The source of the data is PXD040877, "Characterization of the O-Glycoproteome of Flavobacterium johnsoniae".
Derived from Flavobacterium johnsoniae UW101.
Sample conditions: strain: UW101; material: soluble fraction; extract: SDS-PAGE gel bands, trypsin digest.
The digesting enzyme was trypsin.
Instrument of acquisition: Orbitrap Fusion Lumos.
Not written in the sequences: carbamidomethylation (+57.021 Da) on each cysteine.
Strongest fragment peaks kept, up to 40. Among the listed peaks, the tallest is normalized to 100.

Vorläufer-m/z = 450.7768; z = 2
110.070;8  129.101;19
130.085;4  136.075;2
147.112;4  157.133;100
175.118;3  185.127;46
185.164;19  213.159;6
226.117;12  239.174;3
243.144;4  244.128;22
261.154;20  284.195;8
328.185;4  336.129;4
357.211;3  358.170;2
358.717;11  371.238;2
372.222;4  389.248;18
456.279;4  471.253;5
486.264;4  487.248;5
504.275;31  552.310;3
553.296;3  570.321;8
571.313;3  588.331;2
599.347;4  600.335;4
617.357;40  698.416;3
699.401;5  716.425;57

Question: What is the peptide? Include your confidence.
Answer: {"AIVIDKNK": "99%"}

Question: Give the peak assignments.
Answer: a_2 at 157.133, y_6 at 716.425, b_2 at 185.127, y_5 at 617.357, y_4 at 504.275, y_2-NH3 at 244.128, y_2 at 261.154, internal-IV-CO at 185.164, y_1-H2O at 129.101, y_3 at 389.248, y_6^2 at 358.717, b_3 at 284.195, internal-IV at 213.159, y_4-NH3 at 487.248, internal-IDKN at 471.253, y_6-NH3 at 699.401, internal-VID at 328.185, y_1 at 147.112, y_3-NH3 at 372.222, y_1-NH3 at 130.085, y_4-H2O at 486.264, y_5-NH3 at 600.335, y_5-H2O at 599.347, internal-VIDK at 456.279, y_2-H2O at 243.144, y_6-H2O at 698.416, internal-IDK at 357.211, internal-DKN at 358.170, y_3-H2O at 371.238

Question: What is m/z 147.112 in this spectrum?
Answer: Peak m/z 147.112 -> y_1: the last residue (K), charge 1+.

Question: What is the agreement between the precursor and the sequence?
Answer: The m/z should be 450.7793 in theory, so the error is -5.5 ppm.